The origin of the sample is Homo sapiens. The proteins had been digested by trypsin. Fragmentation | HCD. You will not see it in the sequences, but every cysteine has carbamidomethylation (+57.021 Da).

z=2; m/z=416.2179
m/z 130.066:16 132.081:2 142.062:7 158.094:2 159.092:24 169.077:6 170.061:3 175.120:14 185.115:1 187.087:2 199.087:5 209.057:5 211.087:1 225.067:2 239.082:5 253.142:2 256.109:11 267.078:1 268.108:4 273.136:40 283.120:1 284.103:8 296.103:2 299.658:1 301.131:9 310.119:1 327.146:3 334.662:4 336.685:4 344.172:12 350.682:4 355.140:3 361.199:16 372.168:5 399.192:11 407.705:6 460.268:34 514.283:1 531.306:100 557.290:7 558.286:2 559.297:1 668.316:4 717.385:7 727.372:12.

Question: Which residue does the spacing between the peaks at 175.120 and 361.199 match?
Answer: The interval measures 186.079 and matches tryptophan (W), residue mass 186.079.

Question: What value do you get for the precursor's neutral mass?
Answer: 830.421 Da [(m/z − 1.00728) × 2].

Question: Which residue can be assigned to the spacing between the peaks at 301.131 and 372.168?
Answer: The match is alanine (A): gap 71.037, residue mass 71.037.

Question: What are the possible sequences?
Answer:
- NWAVWR | high

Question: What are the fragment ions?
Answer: 175.12 is y1 | 361.20 is y2 | 460.27 is y3 | 531.31 is y4 | 717.39 is y5 | 301.13 is b2 | 372.17 is b3 | 158.09 is y1-NH3 | 514.28 is y4-NH3 | 350.68 is y5-NH3²⁺ | 283.12 is b2-H2O | 284.10 is b2-NH3 | 355.14 is b3-NH3 | 273.14 is a2 | 344.17 is a3 | 407.71 is precursor-NH3²⁺ | 159.09 is immonium W

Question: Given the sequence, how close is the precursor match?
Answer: Calc. m/z 416.2167, error +3.0 ppm.

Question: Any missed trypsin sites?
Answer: No, none.